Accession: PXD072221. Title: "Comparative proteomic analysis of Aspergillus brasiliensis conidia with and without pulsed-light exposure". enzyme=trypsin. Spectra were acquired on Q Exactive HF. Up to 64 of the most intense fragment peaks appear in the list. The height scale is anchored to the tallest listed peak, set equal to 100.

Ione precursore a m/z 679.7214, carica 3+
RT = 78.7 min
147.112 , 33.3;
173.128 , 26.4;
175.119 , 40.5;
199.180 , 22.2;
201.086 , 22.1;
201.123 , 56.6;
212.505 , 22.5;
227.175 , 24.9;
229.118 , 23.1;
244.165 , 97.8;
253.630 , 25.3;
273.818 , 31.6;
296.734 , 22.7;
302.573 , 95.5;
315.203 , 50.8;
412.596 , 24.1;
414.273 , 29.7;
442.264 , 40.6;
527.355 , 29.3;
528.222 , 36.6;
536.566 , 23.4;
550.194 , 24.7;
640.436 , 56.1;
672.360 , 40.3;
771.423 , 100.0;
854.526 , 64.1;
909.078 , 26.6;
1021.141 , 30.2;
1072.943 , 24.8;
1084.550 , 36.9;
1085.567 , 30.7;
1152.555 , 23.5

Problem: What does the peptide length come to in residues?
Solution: The peptide has 19 residues.

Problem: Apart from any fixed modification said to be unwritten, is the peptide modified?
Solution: Negative.

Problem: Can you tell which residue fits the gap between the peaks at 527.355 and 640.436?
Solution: The gap is 113.081, which matches leucine or isoleucine (L/I), residue mass 113.084.

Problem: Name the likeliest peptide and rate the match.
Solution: {"DLTKVDVPTDVDVILVAPK": "99%"}

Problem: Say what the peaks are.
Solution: 147.112 -> y1; 199.180 -> internal-IL-CO; 201.123 -> a2; 227.175 -> internal-IL; 229.118 -> b2; 244.165 -> y2; 315.203 -> y3; 414.273 -> y4; 442.264 -> internal-KVDV; 527.355 -> y5; 640.436 -> y6; 672.360 -> b6; 771.423 -> b7; 854.526 -> y8; 1084.550 -> b10

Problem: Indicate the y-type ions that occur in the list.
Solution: y1, y2, y3, y4, y5, y6 and y8.